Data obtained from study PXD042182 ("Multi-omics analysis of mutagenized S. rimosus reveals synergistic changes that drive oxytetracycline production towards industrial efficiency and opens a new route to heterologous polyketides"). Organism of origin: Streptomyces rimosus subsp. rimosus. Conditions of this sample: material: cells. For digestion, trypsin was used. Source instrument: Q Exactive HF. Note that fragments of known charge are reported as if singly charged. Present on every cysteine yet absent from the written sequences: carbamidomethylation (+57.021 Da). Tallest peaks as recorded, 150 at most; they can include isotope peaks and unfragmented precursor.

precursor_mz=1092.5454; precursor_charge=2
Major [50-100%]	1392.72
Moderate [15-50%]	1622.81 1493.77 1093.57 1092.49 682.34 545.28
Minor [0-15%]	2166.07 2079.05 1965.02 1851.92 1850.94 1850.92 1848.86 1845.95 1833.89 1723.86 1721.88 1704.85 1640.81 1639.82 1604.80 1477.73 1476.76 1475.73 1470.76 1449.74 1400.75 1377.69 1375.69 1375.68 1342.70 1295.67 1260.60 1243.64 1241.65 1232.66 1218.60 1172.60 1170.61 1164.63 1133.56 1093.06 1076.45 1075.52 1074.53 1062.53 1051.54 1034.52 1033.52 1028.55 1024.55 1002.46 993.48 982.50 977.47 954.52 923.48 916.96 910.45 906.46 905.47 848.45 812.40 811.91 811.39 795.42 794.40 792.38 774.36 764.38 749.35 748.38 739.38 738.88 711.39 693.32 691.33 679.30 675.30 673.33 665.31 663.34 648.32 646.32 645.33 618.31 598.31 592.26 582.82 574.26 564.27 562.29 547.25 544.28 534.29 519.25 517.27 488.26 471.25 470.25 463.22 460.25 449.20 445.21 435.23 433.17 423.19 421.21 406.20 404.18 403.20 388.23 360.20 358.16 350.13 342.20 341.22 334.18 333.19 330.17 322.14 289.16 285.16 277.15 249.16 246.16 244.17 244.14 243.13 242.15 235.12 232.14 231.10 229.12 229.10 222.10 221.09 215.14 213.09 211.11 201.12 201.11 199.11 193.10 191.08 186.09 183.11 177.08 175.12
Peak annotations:
175.12	y1
186.09	int AN
193.10	a2
199.11	int TP
201.11	int PM-CO
201.12	int EV-CO
211.11	int EV-H2O
213.09	int ET-H2O
215.14	int LE-CO
221.09	b2
222.10	b2 isotope
229.10	int PM
229.12	int EV
231.10	int ET
242.15	int LQ
243.13	int LE
244.14	int LE isotope
246.16	y2
249.16	int YL-CO
277.15	int YL
330.17	int VET
334.18	b3
342.20	int LEV
358.16	int EVE
360.20	y3
406.20	int YLE
435.23	a4
445.21	b4-H2O
463.22	b4
470.25	int PMLQ
471.25	int LEVE
488.26	y5
534.29	a5
544.28	b5-H2O
545.28	y6
562.29	b5
582.82	y11++
598.31	int PMLQQ
663.34	a6
665.31	y7-NH3
673.33	b6-H2O
682.34	y7
691.33	b6
711.39	int PMLQQI
738.88	y14-NH3++
739.38	y14-NH3++ isotope
764.38	a7
774.36	b7-H2O
792.38	b7
795.42	y8
811.91	y15++
906.46	y9-NH3
916.96	y17-H2O++
923.48	y9
982.50	y18++
1002.46	b9-H2O
1051.54	y10
1133.56	b10
1164.63	y11
1295.67	y12
1375.69	y13-NH3
1392.72	y13
1493.77	y14
1604.80	y15-H2O
1622.81	y15
1639.82	b14
1704.85	y16-NH3
1721.88	y16
1833.89	y17-NH3
1850.92	y17
1851.92	y17 isotope
Match: GYLEVETPMLQQIHGGANAR (prob. 0.99)
Modifications: none | Explained intensity: 71% | Bond coverage: 17 of 19 | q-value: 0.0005 | Source protein: Lysine--tRNA ligase (lysX1, A0ABY3YUJ0) | Protein positions: 800-819 | Observed mass: 2183.076 Da | Order not fixed by the main ion series: G1-Y2, G16-A17